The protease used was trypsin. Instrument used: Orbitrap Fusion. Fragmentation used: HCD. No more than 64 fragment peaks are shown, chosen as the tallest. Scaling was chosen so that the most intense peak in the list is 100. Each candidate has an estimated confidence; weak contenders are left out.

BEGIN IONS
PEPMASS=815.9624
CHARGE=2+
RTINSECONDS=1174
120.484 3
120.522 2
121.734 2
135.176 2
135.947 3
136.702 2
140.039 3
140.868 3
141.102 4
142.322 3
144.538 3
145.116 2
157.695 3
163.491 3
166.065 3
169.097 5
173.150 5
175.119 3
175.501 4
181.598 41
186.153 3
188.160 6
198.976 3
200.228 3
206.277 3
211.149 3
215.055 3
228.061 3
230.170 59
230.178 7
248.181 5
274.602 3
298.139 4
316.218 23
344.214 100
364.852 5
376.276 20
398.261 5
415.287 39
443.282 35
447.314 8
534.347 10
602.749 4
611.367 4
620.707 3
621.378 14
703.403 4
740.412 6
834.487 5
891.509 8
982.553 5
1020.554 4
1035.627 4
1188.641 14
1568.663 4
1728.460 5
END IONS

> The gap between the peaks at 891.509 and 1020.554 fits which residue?
The spacing comes out at 129.045. That corresponds to glutamate (E), residue mass 129.043.

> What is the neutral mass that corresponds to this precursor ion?
1629.910 Da, which is the difference m/z − 1.00728 multiplied by 2.

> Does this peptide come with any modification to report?
Yes, the peptide has a TMT 6/10/11-plex tag on the N-terminus and a TMT 6/10/11-plex tag on K13.

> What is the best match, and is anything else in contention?
[TMT6plex]-NVPAEGGGVSSAK[TMT6plex]
Estimated probability: 99%
Alternatives: none found

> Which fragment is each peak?
141.102: internal PA-CO | 169.097: internal PA | 230.170: tag ion | 298.139: internal PAE | 316.218: a1 | 344.214: b1 | 376.276: y1 | 415.287: a2 | 443.282: b2 | 447.314: y2 | 534.347: y3 | 611.367: b4 | 621.378: y4 | 740.412: b5 | 834.487: y7 | 891.509: y8 | 1020.554: y9 | 1188.641: y11

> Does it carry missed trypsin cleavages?
It has none.